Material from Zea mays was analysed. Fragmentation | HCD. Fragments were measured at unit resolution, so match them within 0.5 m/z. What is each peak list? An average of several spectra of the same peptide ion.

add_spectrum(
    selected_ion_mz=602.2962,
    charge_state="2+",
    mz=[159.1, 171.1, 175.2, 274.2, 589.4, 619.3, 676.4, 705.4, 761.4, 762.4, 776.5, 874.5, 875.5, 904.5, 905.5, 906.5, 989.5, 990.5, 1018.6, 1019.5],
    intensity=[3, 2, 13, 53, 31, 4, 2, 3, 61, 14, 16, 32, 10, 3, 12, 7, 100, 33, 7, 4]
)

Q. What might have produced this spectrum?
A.
#1 TIDLGDAEDVR | very strong

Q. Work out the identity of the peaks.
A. 175.2 y1, 274.2 y2, 589.4 y5, 761.4 y7, 762.4 y7 M+1, 874.5 y8, 875.5 y8 M+1, 989.5 y9, 990.5 y9 M+1

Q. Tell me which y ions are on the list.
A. y1, y2, y5, y7, y8 and y9.

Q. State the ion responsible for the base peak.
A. The peak at m/z 989.5 belongs to y9, i.e. the last 9 residues (DLGDAEDVR), charge 1+.